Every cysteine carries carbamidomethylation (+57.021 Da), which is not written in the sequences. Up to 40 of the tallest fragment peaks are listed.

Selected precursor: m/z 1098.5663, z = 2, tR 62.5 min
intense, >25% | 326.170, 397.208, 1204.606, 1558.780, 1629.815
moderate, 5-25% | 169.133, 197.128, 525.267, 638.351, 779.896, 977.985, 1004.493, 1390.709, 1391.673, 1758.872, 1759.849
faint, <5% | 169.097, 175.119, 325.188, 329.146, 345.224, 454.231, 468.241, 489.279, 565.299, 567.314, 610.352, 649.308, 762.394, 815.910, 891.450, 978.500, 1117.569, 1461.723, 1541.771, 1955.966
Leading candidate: AGIPVEAPAWSLNQLCGSGLR - 99%
PTMs: only the fixed ones
Monoisotopic mass: 2195.1157 Da
Matched intensity: 82%
Cleavages seen: 13 of 20
Species: Caulobacter vibrioides
Neutral mass: 2195.118 Da
Annotated peaks: 169.097 -> int AP | 169.133 -> int PV-CO | 175.119 -> y1 | 197.128 -> int PV | 326.170 -> int PVE | 345.224 -> y3 | 397.208 -> int PVEA | 489.279 -> y5 | 565.299 -> int PVEAPA | 567.314 -> b6 | 610.352 -> a7 | 638.351 -> b7 | 649.308 -> y6 | 762.394 -> y7 | 779.896 -> y14++ | 977.985 -> y18++ | 1004.493 -> y9 | 1117.569 -> y10 | 1204.606 -> y11 | 1461.723 -> y13 | 1558.780 -> y14 | 1629.815 -> y15 | 1758.872 -> y16

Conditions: Biological source: Caulobacter vibrioides. Formaldehyde-crosslinked cells grown in M2G with xylose were lysed (French press, Triton X-100), anti-FLAG magnetic bead pull-down, on-bead trypsin digestion, C18 cleanup, LC-MS/MS on Q Exactive Plus. Sample details: strain: NA1000 derivative; material: cells; extract: anti-FLAG co-immunoprecipitation after formaldehyde crosslinking. The digest was prepared with trypsin. Mass spectrometer Q Exactive Plus, fragmentation HCD.